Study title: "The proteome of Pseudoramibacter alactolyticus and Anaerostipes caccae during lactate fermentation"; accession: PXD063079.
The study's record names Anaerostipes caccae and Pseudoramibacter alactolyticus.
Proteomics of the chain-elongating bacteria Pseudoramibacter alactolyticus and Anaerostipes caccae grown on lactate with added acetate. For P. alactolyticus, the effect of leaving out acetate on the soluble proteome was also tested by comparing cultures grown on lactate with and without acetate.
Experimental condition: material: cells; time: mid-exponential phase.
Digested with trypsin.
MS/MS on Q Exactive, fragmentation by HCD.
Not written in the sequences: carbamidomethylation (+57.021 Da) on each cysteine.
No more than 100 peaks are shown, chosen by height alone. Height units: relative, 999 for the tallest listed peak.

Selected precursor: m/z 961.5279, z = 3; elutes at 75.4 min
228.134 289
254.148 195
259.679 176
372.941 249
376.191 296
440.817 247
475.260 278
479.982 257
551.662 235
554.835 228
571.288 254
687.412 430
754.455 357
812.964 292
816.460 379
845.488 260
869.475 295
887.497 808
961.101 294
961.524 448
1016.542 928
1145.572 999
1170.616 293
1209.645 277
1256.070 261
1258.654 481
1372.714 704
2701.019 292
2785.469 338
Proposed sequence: LNIKDAVKEISEAVNLEEAEVIVSGGR [very likely]
PTMs: none
Monoisotopic mass: 2881.5397 Da
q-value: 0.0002
Source protein: Electron transfer flavoprotein FAD-binding domain protein (etfA, B0MCQ6)
Precursor neutral mass: 2881.562 Da
Ions assigned: y4 (376.191); y5 +V (475.260); y7 +VI (687.412); y8 +E (816.460); y9 +A (887.497); y10 +E (1016.542); y11 +E (1145.572); y12 +L (1258.654); y13 +N (1372.714); b2 +LN (228.134); b7 (754.455); b15²⁺ (812.964); b16²⁺ +L (869.475); p³⁺ (961.524)